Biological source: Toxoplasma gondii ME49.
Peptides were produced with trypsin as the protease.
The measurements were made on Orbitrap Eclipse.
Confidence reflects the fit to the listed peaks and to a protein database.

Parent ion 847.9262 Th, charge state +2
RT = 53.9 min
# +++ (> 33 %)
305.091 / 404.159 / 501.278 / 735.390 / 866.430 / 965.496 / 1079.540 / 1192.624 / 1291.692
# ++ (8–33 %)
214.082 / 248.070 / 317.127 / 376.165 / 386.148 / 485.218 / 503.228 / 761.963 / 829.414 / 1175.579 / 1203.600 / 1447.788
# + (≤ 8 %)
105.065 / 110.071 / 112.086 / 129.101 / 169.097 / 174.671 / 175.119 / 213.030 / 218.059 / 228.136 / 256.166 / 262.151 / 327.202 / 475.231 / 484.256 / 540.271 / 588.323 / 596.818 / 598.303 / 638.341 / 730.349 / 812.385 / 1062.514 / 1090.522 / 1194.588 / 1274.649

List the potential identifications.
SC(cam)GVVINVMPHPAASR (0.99)

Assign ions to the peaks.
y1 175.119, y2 262.151, y5 501.278, y6 638.341, y7 735.390, y8 866.430, y9 965.496, y10 1079.540, y10²⁺ 540.271, y11 1192.624, y11²⁺ 596.818, y12 1291.692, y14 1447.788, b2 248.070, b3 305.091, b4 404.159, b5 503.228, b7 730.349, y5-NH3 484.256, y10-NH3 1062.514, b4-H2O 386.148, b5-H2O 485.218, b6-H2O 598.303, a4 376.165, a5 475.231, internal PA 169.097, internal C(cam)G 218.059, internal IN 228.136, internal GVV 256.166, internal C(cam)GV 317.127, internal VIN 327.202, imm(H) 110.071, imm(R-NH3) 112.086